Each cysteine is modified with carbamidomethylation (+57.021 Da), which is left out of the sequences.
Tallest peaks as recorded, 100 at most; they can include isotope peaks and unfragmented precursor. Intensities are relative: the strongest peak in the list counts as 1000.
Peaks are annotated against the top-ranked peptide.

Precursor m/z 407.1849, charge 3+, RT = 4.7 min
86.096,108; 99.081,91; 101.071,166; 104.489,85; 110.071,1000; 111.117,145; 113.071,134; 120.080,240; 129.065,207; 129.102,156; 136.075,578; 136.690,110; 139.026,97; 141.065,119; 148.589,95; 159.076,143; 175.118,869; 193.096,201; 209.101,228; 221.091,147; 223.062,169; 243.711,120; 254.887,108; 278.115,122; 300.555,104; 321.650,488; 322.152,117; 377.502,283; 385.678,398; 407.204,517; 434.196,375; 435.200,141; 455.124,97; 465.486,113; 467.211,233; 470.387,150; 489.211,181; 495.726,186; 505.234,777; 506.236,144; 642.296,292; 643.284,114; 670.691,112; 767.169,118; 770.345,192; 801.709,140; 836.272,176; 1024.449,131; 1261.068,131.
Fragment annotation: 175.118 y1, 434.196 y4, 505.234 y5, 642.296 y6, 321.650 y6(2+), 770.345 y8, 385.678 y8(2+), 467.211 y9(2+), 495.726 y10(2+), 129.065 b2, 489.211 b6-H2O, 101.071 a2, 141.065 GT-H2O internal, 159.076 GT internal, 193.096 GY-CO internal, 209.101 AH internal, 221.091 GY internal, 110.071 immonium H, 136.075 immonium Y, 322.152 y6(2+) iso1, 435.200 y4 iso1, 506.236 y5 iso1
Interpretation: AGTGYGAHASGDR
Probability correct: 99%
Modifications: none; Monoisotopic mass: 1218.5378 Da; Precursor mass error: -4.0 ppm; From protein: Alanine--tRNA ligase (alaS, A0A0K2GD80); Residues: 259-271; Taxon: Nitrospira moscoviensis; Neutral mass: 1218.533 Da

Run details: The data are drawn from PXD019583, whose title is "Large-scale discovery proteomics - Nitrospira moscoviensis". The sample derives from Nitrospira moscoviensis. The sample: run type: fraction series; strain: M-1; genome: NZ_CP011801.1; material: cells; medium: NOB mineral salts medium with nitrite; setting: membrane bioreactor, steady state; extract: soluble protein fraction, high pH reversed-phase fractionated; fraction: high pH fraction 8. Protease: trypsin. Acquisition instrument: Q Exactive.